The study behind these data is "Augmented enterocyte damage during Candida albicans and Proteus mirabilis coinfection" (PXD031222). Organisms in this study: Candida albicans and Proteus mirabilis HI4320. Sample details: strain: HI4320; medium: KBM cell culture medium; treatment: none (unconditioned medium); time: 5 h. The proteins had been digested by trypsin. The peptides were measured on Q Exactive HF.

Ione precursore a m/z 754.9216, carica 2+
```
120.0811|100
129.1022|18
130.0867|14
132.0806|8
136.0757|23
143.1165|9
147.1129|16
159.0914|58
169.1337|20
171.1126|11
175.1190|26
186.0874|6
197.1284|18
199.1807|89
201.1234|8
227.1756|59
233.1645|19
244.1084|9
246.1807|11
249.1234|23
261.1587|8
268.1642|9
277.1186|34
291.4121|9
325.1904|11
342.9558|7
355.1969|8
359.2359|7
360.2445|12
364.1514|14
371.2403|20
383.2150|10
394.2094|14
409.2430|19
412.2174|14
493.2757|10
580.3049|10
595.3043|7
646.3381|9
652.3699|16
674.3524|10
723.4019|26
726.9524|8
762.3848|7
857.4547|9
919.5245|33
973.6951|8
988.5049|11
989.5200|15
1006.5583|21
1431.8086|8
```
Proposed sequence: LLFESPVAGSVYVK
Conf.: secure, 99%
Formula: C72H113N15O20
Monoisotopic mass: 1507.8286 Da
Intensity explained: 68%
Backbone bonds with an ion: 8 of 13
Protein's organism: Proteus mirabilis
Order not fixed by the main ion series: F3-E4, P6-V7, G9-V11
Interpreted peaks:
mz,ion
120.0811,imm. F
129.1022,y1-H2O
130.0867,y1-NH3
136.0757,imm. Y
143.1165,internal-VA-CO
147.1129,y1
169.1337,internal-PV-CO
171.1126,internal-VA
197.1284,internal-PV
199.1807,a2
227.1756,b2
233.1645,internal-LF-CO
246.1807,y2
249.1234,internal-FE-CO
261.1587,internal-LF
268.1642,internal-PVA
277.1186,internal-FE
355.1969,internal-SPVA
364.1514,internal-FES
409.2430,y3
412.2174,internal-PVAGS
652.3699,y6
723.4019,y7
919.5245,y9
989.5200,y10-NH3
1006.5583,y10